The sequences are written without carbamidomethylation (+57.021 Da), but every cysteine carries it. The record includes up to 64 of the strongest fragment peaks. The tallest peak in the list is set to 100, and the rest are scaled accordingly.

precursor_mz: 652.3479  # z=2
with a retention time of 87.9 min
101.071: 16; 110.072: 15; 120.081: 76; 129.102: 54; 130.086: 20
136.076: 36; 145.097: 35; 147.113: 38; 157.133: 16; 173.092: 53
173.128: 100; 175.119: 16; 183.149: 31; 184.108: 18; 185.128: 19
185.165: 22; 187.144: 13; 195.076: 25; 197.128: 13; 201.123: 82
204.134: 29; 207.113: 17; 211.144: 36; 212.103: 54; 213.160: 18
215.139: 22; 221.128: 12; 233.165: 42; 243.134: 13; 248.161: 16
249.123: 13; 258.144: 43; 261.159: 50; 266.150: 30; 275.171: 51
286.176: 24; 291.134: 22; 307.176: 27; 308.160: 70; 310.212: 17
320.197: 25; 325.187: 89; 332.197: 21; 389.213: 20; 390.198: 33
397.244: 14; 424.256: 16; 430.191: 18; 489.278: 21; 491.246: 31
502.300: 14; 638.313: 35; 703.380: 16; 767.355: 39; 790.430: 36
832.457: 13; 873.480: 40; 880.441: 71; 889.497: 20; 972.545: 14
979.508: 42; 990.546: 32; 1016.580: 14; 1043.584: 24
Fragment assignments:
y1 +K	147.11
y2 +G	204.13
y3 +A	275.17
y4 +D	390.20
y5 +T	491.25
y6 +F	638.31
y7 +E	767.36
y8 +L	880.44
y9 +V	979.51
b2 +NP	212.10
b3 +L	325.19
b4 +V	424.26
y1-18	129.10
y1-17	130.09
y3-17	258.14
b2-17	195.08
b3-18	307.18
b3-17	308.16
a2	184.11
int. PL-28	183.15
int. LV-28	185.17
int. PL	211.14
int. LV	213.16
int. LE-28	215.14
int. FT-28	221.13
int. LE	243.13
int. FT	249.12
int. PLV	310.21
imm(F)	120.08
Peptide candidates:
1) NPLVLEFTDAGK | very strong
PTMs: none | Elemental formula: C59H94N14O19 | Calculated mass: 1302.6820 Da | Intensity explained: 52% | Cleavages seen: 10 of 11

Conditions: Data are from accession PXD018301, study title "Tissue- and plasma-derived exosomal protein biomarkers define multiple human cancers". Species in the dataset: Homo sapiens and Mus musculus. Cleaved with trypsin. Fragmented by HCD.